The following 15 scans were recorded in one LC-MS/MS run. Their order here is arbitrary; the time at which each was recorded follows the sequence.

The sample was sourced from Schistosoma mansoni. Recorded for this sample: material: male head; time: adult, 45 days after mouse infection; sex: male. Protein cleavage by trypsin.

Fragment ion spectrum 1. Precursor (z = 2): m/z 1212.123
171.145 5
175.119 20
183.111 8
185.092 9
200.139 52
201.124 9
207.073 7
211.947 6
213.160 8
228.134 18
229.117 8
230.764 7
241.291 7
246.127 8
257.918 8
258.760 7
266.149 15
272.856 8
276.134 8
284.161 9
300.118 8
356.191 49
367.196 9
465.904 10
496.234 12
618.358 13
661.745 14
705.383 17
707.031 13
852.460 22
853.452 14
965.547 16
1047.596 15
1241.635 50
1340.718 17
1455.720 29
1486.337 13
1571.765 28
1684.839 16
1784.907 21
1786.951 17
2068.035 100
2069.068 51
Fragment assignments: 2068.035 [y19], 200.139 [a2], 1241.635 [y11], 356.191 [b3], 1455.720 [y13], 1571.765 [b14], 852.460 [y8], 1784.907 [y16], 175.119 [y1], 228.134 [b2], 705.383 [y7], 1340.718 [y12], 965.547 [y9], 266.149 [int(PSV-H2O)], 618.358 [y6], 284.161 [int(PSV)], 185.092 [int(PS)], 201.124 [int(VT)], 229.117 [int(LD)], 183.111 [int(VT-H2O)]
Hits:
1. NLQPSVTLDDVFELFSSVGSLR, 0.99
RT (min): 215.0

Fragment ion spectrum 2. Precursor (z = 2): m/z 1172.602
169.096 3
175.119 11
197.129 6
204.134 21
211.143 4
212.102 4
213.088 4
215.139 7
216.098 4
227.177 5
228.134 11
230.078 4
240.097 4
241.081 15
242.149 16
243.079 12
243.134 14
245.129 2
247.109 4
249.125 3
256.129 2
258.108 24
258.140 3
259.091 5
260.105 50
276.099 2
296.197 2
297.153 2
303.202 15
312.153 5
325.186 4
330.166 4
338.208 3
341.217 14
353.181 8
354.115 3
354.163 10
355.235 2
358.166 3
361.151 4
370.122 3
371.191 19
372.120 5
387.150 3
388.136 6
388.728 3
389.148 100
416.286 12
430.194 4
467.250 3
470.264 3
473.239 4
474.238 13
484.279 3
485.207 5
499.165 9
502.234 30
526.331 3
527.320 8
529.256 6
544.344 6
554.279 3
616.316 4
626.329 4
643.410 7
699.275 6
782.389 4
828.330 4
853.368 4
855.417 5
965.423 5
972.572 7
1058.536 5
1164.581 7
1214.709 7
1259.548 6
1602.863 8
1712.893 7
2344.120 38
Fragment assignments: 389.148 [b3], 260.105 [b2], 502.234 [b4], 258.108 [int(QE)], 204.134 [y2], 371.191 [int(QEI)], 242.149 [int(LQ)], 241.081 [int(EE-H2O)], 303.202 [y3], 341.217 [int(IVQ)], 243.134 [int(EI)], 474.238 [a4], 416.286 [y4], 243.079 [b2-NH3], 228.134 [int(VQ)], 353.181 [int(QEI-H2O)], 527.320 [y5-NH3], 1214.709 [y11], 643.410 [y6], 972.572 [y9], 215.139 [int(EI-CO)], 388.136 [int(EEE)], 544.344 [y5], 1259.548 [b10], 372.120 [b3-NH3], 259.091 [int(EE)], 227.177 [int(IL)], 485.207 [b4-NH3], 312.153 [int(ELS-H2O)], 240.097 [int(QE-H2O)], 361.151 [a3], 330.166 [int(ELS)], 370.122 [int(EEE-H2O)], 484.279 [int(QEIL)], 470.264 [int(EIVQ)], 387.150 [int(QEE)], 355.235 [int(ILQ)]
Hits:
1. MQEILQEEEELSEIVQLVGK, 0.99
RT (min): 204.3

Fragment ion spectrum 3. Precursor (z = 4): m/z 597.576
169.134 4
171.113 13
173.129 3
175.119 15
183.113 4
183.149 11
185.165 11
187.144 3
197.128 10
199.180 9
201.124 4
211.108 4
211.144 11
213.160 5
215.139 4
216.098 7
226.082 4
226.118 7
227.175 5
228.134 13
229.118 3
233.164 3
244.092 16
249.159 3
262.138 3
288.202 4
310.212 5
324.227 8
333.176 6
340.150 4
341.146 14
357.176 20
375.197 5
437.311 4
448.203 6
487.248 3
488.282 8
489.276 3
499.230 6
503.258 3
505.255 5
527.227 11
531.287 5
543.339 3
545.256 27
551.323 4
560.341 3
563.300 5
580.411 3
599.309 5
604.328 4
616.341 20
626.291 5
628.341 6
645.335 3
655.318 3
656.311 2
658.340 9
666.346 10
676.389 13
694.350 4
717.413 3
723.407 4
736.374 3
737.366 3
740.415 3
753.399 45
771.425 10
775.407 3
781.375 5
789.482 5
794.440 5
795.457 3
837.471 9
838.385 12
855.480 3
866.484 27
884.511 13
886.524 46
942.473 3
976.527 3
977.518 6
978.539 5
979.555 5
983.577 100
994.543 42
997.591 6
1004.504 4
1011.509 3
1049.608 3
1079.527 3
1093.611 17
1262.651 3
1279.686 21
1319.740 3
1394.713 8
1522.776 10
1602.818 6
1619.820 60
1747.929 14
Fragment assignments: 1619.820 [y14], 753.399 [y6], 994.543 [y8], 866.484 [y7], 1279.686 [y10], 357.176 [int(LNE)], 616.341 [y5], 1093.611 [y9], 244.092 [int(GAD)], 175.119 [y1], 341.146 [int(PGAD)], 1747.929 [y15], 171.113 [b2], 527.227 [int(PGADW)], 1522.776 [y13], 1394.713 [y11], 488.282 [y4], 226.118 [int(PGA)], 977.518 [y8-NH3], 626.291 [int(PGADWV)], 375.197 [y3], 599.309 [y5-NH3], 736.374 [y6-NH3], 1262.651 [y10-NH3]
Hits:
1. AVLNEIKPGADWVQLHQLAER, 0.99
RT (min): 125.5

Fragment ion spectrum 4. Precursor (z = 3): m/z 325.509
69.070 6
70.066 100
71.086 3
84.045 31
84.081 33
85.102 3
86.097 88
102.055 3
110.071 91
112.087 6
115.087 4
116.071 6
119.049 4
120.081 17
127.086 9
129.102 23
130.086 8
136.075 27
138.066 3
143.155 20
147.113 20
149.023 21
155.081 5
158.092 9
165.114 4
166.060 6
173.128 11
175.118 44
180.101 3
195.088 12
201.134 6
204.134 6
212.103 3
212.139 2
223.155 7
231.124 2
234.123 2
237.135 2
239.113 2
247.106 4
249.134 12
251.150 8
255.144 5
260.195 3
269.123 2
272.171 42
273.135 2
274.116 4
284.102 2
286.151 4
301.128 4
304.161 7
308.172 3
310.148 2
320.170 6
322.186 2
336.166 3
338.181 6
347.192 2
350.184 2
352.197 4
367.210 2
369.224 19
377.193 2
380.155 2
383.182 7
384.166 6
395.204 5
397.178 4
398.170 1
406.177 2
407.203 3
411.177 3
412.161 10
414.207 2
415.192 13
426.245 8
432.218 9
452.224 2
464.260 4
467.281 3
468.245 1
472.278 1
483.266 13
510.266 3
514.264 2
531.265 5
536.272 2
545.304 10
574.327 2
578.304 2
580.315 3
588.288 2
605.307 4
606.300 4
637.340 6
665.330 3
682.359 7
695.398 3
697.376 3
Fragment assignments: 70.066 [Imm-P], 110.071 [Imm-H], 86.097 [Imm-L/I], 175.118 [y1], 272.171 [y2], 369.224 [y3], 483.266 [y5], 195.088 [int(HG)], 173.128 [a2], 127.086 [int(GP-CO)], 158.092 [y1-NH3], 426.245 [y4], 251.150 [int(LH)], 223.155 [int(LH-CO)], 637.340 [y7], 338.181 [b3], 112.087 [Imm-R-NH3], 320.170 [b3-H2O], 395.204 [b4], 531.265 [b6-H2O], 155.081 [int(GP)], 255.144 [y2-NH3], 352.197 [y3-NH3], 606.300 [b7], 212.103 [int(GPG)], 308.172 [int(LHG)], 580.315 [y6], 269.123 [int(GPGG)], 588.288 [b7-H2O], 377.193 [b4-H2O], 578.304 [a7], 367.210 [a4]
Hits:
1. SLHGPGGPPR, 0.99
RT (min): 15.8

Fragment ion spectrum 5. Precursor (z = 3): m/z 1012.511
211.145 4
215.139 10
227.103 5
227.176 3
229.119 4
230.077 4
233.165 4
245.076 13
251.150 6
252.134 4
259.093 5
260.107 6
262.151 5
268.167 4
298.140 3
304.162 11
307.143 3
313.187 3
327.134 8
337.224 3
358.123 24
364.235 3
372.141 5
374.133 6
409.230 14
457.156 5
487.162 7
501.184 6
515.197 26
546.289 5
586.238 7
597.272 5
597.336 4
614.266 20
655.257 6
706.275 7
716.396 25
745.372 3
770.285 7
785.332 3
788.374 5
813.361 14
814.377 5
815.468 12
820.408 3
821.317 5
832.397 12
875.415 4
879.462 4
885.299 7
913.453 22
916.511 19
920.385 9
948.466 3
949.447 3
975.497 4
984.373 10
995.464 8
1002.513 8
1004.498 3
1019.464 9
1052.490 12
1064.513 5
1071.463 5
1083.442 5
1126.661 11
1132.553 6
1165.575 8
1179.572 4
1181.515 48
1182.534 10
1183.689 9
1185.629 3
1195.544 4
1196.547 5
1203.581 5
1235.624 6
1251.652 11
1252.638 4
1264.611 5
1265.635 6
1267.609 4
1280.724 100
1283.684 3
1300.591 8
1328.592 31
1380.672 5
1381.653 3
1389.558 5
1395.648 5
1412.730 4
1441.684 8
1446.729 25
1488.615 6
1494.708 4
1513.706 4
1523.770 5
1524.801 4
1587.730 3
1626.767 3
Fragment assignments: 1280.724 [y12], 1181.515 [b10], 1328.592 [b11], 716.396 [y6], 916.511 [y8], 832.397 [b7], 815.468 [y7], 1052.490 [b9], 1126.661 [y10], 304.162 [y2], 1183.689 [y11], 1441.684 [b12], 1300.591 [a11], 995.464 [b8], 251.150 [b2], 814.377 [b7-H2O], 546.289 [y4], 1494.708 [b13-H2O], 268.167 [int(GPL)], 252.134 [int(PGP)], 1626.767 [b14], 364.235 [b3]
Hits:
1. LHLHDTDYGEFLANEPGPLTVGIIEER, 0.99
RT (min): 160.9

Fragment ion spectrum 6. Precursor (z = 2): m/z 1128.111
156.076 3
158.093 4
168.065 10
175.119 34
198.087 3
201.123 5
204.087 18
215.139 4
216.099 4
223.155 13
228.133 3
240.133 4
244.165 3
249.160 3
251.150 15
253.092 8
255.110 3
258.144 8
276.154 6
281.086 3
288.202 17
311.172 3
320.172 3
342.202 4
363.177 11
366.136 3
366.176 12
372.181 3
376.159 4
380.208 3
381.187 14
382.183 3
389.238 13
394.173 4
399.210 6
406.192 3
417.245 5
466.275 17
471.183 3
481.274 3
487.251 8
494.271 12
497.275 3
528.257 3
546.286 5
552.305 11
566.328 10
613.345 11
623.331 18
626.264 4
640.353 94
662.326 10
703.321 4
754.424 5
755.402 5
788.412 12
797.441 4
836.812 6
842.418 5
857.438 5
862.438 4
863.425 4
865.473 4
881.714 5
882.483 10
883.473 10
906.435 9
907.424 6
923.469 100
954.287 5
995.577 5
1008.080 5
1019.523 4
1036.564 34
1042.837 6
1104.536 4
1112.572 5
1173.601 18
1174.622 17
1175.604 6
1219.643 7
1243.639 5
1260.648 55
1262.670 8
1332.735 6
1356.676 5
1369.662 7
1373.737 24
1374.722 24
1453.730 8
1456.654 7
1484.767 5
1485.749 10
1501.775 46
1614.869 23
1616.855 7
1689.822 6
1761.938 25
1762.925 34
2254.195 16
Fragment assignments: 923.469 [y8], 640.353 [y5], 1260.648 [y11], 1501.775 [y13], 175.119 [y1], 1036.564 [y9], 1761.938 [y15], 1373.737 [y12], 1614.869 [y14], 623.331 [b5-H2O], 1173.601 [y10], 466.275 [a4], 251.150 [int(HI)], 381.187 [b3], 223.155 [int(HI-CO)], 366.176 [int(DHI)], 494.271 [b4], 363.177 [b3-H2O], 662.326 [int(PADQLH)], 882.483 [b7], 906.435 [y8-NH3], 253.092 [int(DH)], 1219.643 [b10], 399.210 [y3], 1332.735 [b11], 1484.767 [y13-NH3], 201.123 [int(LS)], 754.424 [b6], 995.577 [b8], 1019.523 [y9-NH3], 158.093 [y1-NH3], 382.183 [y3-NH3]
Hits:
1. KDHIFLQLSHLPADQLHSR, 0.99
RT (min): 89.5

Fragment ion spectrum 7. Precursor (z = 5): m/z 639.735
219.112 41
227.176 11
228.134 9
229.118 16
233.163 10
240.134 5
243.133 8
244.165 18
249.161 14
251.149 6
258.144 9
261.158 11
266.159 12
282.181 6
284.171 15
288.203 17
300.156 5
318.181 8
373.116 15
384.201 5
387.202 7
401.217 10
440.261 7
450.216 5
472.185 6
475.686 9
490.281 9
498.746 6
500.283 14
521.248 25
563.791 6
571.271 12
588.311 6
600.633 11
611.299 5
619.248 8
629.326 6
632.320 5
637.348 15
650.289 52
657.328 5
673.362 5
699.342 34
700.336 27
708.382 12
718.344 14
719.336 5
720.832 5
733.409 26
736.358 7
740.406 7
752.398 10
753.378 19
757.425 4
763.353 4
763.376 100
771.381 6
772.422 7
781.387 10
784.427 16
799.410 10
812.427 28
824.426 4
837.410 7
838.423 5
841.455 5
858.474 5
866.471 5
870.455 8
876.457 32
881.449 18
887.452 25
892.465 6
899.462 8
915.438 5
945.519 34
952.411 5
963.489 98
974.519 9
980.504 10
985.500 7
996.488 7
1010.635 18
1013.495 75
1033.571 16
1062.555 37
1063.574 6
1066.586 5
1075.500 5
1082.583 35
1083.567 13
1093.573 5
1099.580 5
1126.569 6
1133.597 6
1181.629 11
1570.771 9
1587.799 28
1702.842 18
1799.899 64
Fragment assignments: 1013.495 [b9], 1799.899 [y16], 1082.583 [y10], 945.519 [y9], 699.342 [b6], 812.427 [b7], 1587.799 [y14], 1702.842 [y15], 881.449 [b24+++], 784.427 [a7], 284.171 [y2], 373.116 [int(PDC(cam))], 266.159 [y2-H2O], 1181.629 [y11], 600.633 [y16+++], 799.410 [precursor++++], 1570.771 [y14-NH3], 318.181 [int(GFL)], 899.462 [b8], 740.406 [y7-NH3], 440.261 [y4], 985.500 [y18++], 996.488 [b9-NH3], 498.746 [b9-NH3++], 1126.569 [b10], 563.791 [b10++], 472.185 [int(PDC(cam)V)], 384.201 [int(FVH)], 858.474 [y8], 657.328 [y18+++], 841.455 [y8-NH3], 757.425 [y7]
Hits:
1. GLRDEQLSNIVGLPDC(cam)VFVHSTGFLGVHK, 0.99
RT (min): 164.5

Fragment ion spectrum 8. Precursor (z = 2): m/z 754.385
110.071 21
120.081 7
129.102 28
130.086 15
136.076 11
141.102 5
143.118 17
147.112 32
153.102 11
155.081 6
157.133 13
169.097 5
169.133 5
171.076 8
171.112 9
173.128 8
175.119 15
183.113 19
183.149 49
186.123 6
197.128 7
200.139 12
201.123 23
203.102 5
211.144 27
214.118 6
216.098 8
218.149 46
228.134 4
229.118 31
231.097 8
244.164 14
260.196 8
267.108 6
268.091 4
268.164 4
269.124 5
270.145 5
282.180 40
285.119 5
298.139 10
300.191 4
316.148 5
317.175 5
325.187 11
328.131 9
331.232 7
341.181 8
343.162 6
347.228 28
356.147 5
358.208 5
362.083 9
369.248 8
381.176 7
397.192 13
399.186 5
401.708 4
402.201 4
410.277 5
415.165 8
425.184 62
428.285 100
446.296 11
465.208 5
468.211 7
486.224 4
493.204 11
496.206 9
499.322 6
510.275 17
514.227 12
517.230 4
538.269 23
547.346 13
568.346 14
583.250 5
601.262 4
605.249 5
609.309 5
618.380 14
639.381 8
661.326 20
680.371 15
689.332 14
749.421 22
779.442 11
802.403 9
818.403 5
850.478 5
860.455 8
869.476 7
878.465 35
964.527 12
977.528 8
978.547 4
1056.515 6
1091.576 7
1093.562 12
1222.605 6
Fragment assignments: 428.285 [y4-H2O], 282.180 [int(VSI-H2O)], 878.465 [y8], 147.112 [y1], 229.118 [b2], 347.228 [y3], 129.102 [y1-H2O], 201.123 [a2], 749.421 [y7], 130.086 [y1-NH3], 689.332 [y13-NH3++], 618.380 [y6], 547.346 [y5], 446.296 [y4], 298.139 [b3-H2O], 260.196 [y2], 977.528 [y9], 860.455 [y8-H2O], 1091.576 [y10], 343.162 [int(NVE)], 399.186 [b4-H2O], 316.148 [b3], 402.201 [int(STNV)], 300.191 [int(VSI)]
Hits:
1. LDSTNVEMATVSIK, 0.99
RT (min): 91.8

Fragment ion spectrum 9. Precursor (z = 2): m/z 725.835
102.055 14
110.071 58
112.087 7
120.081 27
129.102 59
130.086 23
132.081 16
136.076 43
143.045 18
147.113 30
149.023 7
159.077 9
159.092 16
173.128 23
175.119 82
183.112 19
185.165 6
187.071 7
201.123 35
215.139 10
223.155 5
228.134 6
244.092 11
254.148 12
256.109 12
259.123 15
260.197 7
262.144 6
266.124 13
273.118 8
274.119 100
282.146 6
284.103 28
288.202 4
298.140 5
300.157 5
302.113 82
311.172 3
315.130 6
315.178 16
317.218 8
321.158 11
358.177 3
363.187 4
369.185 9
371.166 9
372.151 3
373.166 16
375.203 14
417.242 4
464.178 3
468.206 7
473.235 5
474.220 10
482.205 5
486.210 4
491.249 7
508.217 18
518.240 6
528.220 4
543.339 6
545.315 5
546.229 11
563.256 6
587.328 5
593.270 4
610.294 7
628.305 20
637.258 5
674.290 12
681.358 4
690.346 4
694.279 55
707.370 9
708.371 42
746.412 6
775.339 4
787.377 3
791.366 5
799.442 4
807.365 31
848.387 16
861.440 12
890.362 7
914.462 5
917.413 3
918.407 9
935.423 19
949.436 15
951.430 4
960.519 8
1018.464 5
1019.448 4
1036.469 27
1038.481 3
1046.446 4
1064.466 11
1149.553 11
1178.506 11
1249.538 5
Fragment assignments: 274.119 [a2], 302.113 [b2], 129.102 [y1-H2O], 110.071 [Imm-H], 136.076 [Imm-Y], 147.113 [y1], 284.103 [b2-H2O], 1036.469 [y9], 130.086 [y1-NH3], 628.305 [y5], 848.387 [y7], 159.092 [Imm-W], 949.436 [y8], 1149.553 [y10], 474.220 [y4-NH3], 491.249 [y4], 610.294 [y5-H2O], 791.366 [y6], 473.235 [y4-H2O], 1018.464 [y9-H2O], 363.187 [y3], 486.210 [int(GYHQ)], 1019.448 [y9-NH3]
Hits:
1. DWISTGYHQTDK, 0.99
RT (min): 58.6

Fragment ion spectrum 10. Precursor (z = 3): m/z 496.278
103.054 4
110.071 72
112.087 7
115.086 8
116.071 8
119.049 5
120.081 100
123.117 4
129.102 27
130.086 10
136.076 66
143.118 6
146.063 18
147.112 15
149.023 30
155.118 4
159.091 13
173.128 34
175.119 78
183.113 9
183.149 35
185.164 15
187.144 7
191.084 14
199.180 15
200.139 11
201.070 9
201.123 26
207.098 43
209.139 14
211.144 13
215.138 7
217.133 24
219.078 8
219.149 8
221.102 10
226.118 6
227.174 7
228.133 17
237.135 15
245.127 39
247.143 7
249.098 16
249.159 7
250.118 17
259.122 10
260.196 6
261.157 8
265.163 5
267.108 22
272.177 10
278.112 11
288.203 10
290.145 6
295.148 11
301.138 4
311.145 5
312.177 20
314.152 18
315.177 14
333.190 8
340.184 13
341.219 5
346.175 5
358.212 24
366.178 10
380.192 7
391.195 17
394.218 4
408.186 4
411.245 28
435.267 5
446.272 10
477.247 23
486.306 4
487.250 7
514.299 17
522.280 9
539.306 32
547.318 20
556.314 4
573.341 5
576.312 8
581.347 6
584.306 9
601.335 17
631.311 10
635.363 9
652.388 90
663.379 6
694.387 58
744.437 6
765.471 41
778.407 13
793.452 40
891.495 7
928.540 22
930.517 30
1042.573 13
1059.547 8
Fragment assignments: 652.388 [y5], 175.119 [y1], 110.071 [Imm-H], 136.076 [Imm-Y], 765.471 [y6], 539.306 [y4], 930.517 [b8-H2O], 411.245 [y3], 928.540 [y7], 312.177 [y2], 314.152 [b3-H2O], 391.195 [int(LNY)], 191.084 [a2], 1042.573 [y8], 295.148 [y2-NH3], 522.280 [y4-NH3], 201.070 [b2-H2O], 635.363 [y5-NH3], 219.078 [b2], 1059.547 [b9-NH3], 112.087 [Imm-R-NH3], 341.219 [int(LLN)], 394.218 [y3-NH3]
Hits:
1. MSLLNYILQVHR, 0.99
RT (min): 156.4

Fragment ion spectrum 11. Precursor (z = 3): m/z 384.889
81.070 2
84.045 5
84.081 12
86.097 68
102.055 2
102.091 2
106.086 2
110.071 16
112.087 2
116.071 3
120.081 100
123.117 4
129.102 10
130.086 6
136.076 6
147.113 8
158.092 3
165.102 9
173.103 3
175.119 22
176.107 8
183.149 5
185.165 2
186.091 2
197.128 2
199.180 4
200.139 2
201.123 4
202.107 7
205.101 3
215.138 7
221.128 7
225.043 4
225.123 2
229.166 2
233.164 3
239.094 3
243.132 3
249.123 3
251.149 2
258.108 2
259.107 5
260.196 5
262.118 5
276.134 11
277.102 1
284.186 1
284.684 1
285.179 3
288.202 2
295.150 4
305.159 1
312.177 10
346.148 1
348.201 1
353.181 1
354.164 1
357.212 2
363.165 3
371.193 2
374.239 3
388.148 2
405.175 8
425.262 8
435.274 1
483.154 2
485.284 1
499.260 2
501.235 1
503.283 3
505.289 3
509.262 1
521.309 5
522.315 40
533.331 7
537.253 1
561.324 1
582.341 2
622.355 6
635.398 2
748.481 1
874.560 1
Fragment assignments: 120.081 [Imm-F], 86.097 [Imm-L/I], 522.315 [y4], 175.119 [y1], 110.071 [Imm-H], 276.134 [b2], 312.177 [y2], 425.262 [y3], 405.175 [b3], 215.138 [int(EL-CO)], 84.045 [Imm-E-H2O], 259.107 [b2-NH3], 295.150 [y2-NH3], 158.092 [y1-NH3], 243.132 [int(EL)], 505.289 [y4-NH3], 102.055 [Imm-E], 112.087 [Imm-R-NH3], 388.148 [b3-NH3], 251.149 [int(IH)], 371.193 [int(QEL)], 635.398 [y5], 258.108 [int(QE)], 225.123 [int(EL-H2O)], 353.181 [int(QEL-H2O)], 348.201 [int(PIH)], 748.481 [y6], 501.235 [b4-NH3]
Hits:
1. FQELIPIHR, 0.99
RT (min): 75.8

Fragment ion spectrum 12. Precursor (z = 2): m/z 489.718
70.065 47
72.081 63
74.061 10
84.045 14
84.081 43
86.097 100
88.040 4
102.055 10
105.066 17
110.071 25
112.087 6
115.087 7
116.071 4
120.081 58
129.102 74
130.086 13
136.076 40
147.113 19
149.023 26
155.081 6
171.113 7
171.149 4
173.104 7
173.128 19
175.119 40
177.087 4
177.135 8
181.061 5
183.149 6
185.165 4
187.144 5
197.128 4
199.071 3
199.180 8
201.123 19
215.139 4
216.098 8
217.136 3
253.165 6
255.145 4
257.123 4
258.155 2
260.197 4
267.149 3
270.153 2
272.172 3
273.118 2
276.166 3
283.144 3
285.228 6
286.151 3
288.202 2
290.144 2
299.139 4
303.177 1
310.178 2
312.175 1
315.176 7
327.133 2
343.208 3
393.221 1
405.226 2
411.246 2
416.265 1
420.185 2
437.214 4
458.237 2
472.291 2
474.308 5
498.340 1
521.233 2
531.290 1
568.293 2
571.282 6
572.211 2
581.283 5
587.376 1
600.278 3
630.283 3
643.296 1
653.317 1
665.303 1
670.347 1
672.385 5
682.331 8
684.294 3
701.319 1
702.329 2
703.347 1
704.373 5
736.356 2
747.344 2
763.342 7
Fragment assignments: 120.081 [Imm-F], 175.119 [y1], 136.076 [Imm-Y], 84.045 [Imm-Q-NH3], 216.098 [b2], 763.342 [y5], 112.087 [Imm-R-NH3], 88.040 [Imm-D], 437.214 [y3], 600.278 [y4], 199.071 [b2-NH3], 273.118 [y2-NH3], 420.185 [y3-NH3], 290.144 [y2]
Hits:
1. SQYYFDR, 0.98
RT (min): 44.0

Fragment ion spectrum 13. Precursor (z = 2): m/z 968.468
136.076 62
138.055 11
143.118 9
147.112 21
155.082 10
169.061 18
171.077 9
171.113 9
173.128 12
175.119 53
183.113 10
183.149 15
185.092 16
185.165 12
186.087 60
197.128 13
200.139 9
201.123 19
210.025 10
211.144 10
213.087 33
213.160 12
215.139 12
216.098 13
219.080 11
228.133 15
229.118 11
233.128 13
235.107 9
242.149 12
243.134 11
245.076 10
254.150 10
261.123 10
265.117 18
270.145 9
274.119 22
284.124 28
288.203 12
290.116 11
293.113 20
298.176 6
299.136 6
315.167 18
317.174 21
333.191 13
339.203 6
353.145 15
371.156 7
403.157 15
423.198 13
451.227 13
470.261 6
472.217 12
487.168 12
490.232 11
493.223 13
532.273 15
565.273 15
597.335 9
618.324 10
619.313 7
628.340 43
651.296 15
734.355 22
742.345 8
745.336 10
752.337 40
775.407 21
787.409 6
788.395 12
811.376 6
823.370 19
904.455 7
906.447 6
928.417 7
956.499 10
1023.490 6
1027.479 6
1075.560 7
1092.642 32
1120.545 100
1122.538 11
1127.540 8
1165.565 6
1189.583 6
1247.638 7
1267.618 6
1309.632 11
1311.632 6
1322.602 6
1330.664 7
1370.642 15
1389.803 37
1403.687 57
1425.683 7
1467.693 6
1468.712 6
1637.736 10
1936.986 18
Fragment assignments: 1120.545 [y10], 186.087 [b2], 752.337 [y6], 284.124 [int(PDA)], 147.112 [y1], 823.370 [y7], 169.061 [b2-NH3], 651.296 [y5], 493.223 [y3], 333.191 [y2], 371.156 [int(PDAS)], 1425.683 [y13], 470.261 [int(PSLAT)], 1267.618 [y11], 1023.490 [y9], 298.176 [int(PSL)], 339.203 [int(QLP)]
Hits:
1. GQLPDASFPSLATGTC(cam)WK, 0.99
RT (min): 140.4

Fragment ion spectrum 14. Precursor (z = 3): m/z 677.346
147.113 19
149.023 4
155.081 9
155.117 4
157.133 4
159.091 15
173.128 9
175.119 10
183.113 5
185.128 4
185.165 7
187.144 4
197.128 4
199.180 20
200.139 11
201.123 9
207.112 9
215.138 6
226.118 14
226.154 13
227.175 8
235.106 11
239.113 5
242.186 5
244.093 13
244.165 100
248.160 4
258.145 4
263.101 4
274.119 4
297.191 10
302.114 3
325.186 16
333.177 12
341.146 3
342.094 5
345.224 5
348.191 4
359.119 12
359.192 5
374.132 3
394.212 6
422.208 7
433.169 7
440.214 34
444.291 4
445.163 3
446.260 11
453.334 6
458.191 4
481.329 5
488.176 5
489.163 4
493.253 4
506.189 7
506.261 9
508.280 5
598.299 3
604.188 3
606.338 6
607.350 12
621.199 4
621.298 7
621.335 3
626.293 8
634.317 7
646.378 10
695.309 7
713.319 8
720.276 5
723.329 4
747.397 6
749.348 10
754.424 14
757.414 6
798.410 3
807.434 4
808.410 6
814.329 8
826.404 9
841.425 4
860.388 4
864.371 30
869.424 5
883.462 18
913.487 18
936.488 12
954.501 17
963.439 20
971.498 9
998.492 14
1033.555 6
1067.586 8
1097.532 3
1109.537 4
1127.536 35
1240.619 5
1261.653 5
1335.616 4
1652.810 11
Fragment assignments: 244.165 [y2], 440.214 [int(PGAVD)], 864.371 [y7], 963.439 [y8], 147.113 [y1], 954.501 [b9], 325.186 [int(PGAV)], 159.091 [Imm-W], 226.118 [int(PGA)], 226.154 [y2-H2O], 936.488 [b9-H2O], 359.119 [int(DQD)], 749.348 [y6], 506.261 [y4], 626.293 [int(PGAVDW)], 1067.586 [b10], 506.189 [int(DQDF)], 359.192 [y3], 242.186 [b2]
Hits:
1. IKPGAVDWSLVDQDFDPK, 0.98
RT (min): 135.3

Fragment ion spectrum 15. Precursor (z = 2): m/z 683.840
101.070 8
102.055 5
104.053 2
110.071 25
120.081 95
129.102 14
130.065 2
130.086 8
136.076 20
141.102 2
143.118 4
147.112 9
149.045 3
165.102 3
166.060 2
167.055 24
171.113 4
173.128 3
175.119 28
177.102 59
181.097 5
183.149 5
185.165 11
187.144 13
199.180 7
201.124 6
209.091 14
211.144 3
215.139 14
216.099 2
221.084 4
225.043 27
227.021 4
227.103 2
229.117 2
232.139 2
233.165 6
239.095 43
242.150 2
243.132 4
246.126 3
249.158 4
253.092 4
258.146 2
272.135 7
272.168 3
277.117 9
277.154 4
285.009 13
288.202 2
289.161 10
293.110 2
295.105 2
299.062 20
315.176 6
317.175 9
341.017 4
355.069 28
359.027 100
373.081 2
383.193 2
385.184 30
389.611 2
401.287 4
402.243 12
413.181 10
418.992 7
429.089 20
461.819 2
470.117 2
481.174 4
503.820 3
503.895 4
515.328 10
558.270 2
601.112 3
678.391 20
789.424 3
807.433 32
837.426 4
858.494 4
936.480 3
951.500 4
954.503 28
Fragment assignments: 120.081 [Imm-F], 807.433 [y6], 385.184 [a4], 175.119 [y1], 954.503 [y7], 136.076 [Imm-Y], 678.391 [y5], 209.091 [b2], 402.243 [y3], 289.161 [y2], 515.328 [y4], 413.181 [b4], 101.070 [Imm-Q], 272.135 [y2-NH3], 181.097 [a2], 102.055 [Imm-E], 789.424 [y6-H2O]
Hits:
1. (pyro)-QPGFFEYLLNR, 0.99
RT (min): 199.9